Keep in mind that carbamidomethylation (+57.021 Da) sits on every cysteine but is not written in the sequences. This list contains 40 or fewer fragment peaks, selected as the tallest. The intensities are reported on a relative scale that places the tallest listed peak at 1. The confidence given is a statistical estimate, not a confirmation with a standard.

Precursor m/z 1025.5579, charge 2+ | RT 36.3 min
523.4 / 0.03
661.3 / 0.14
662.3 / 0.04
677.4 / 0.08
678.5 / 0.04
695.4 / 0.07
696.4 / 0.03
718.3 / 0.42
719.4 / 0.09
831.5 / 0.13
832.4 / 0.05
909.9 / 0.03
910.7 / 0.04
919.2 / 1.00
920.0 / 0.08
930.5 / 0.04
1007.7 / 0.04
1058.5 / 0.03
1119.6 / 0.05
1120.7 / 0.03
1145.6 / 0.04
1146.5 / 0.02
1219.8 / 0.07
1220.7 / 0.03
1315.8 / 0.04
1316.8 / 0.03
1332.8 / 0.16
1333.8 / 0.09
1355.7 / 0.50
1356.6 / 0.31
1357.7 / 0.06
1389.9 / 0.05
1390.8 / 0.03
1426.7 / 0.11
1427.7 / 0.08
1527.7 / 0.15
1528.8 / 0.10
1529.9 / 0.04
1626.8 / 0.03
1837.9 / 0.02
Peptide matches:
1) NVPLVTAPLSQVLGPTCQR 0.99
Mods: only the fixed ones; Precursor error: -1.4 ppm; Matched intensity: 91%; Bonds covered: 11 of 18; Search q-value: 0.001; Protein match: Probable arabinosyltransferase C (embC, P9WNL5); Position in protein: 136-154
Marked peaks: 523.4 (b(5)); 661.3 (y(5)); 662.3 (y(5)+i); 677.4 (b(7)-18); 695.4 (b(7)); 696.4 (b(7)+i); 718.3 (y(6)); 719.4 (y(6)+i); 831.5 (y(7)); 832.4 (y(7)+i); 919.2 (y(17)^2); 930.5 (y(8)); 1058.5 (y(9)); 1120.7 (b(11)); 1145.6 (y(10)); 1146.5 (y(10)+i); 1219.8 (b(12)); 1220.7 (b(12)+i); 1315.8 (b(13)-17); 1316.8 (b(13)-17+i); 1332.8 (b(13)); 1333.8 (b(13)+i); 1355.7 (y(12)); 1356.6 (y(12)+i); 1389.9 (b(14)); 1390.8 (b(14)+i); 1426.7 (y(13)); 1427.7 (y(13)+i); 1527.7 (y(14)); 1528.8 (y(14)+i); 1626.8 (y(15))

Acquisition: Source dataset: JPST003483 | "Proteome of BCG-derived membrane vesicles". The origin of the sample is Mycobacterium tuberculosis variant bovis BCG. Sample details: strain: BCG; material: membrane vesicles; extract: SDS-PAGE in-gel tryptic digest. Digestion was done with trypsin. Spectra from LTQ Orbitrap Velos Pro. Fragment masses are of low resolution, good to about 0.5 m/z.